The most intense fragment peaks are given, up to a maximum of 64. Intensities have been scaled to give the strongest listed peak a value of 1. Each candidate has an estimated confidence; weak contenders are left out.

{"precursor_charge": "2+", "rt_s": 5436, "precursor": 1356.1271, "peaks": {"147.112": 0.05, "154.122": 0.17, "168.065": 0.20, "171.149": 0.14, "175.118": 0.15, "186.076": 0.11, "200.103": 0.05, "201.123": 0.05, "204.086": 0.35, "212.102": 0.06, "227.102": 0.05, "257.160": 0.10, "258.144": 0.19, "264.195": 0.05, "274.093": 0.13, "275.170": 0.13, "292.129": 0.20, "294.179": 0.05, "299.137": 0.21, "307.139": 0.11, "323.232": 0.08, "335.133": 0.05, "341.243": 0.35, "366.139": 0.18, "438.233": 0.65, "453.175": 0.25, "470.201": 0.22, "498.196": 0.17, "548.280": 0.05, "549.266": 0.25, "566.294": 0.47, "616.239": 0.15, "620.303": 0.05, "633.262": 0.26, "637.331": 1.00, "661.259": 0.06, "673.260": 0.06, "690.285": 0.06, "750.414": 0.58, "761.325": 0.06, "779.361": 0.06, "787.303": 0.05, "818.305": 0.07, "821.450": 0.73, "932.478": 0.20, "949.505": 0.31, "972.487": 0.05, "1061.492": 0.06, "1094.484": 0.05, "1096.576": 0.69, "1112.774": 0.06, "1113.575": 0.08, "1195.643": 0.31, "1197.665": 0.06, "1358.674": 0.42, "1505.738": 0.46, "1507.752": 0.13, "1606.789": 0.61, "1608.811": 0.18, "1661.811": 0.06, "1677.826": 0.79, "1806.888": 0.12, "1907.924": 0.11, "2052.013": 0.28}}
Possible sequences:
  YYGGGYGSTQATFM(diox)VFQALAQYQK (prob. 90%)
Mods: dioxidation on M14; Chemical formula: C124H175N29O38S; Monoisotopic mass: 2710.2374 Da; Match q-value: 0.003; Measured neutral mass: 2710.240 Da
Peak identities:
637.331  y5+
1677.826  y14+
821.450  y7+
1096.576  y9+
438.233  y3+
1606.789  y13+
750.414  y6+
566.294  y4+
1505.738  y12+
1358.674  y11+
1195.643  y10+
949.505  y8+
633.262  a6+
549.266  y4-NH3+
470.201  a5+
299.137  a2+
932.478  y8-NH3+
292.129  QY internal
258.144  y2-NH3+
498.196  b5+
275.170  y2+
257.160  y2-H2O+
661.259  b6+
200.103  QA internal
335.133  YGGG internal
147.112  y1+
787.303  b8-H2O+
548.280  y4-H2O+
620.303  y5-NH3+

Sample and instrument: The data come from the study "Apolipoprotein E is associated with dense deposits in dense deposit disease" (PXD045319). Organism of origin: Homo sapiens. The sample: material: laser-microdissected glomeruli (FFPE kidney biopsy); clinical group: dense deposit disease. Enzyme used for proteolysis: trypsin.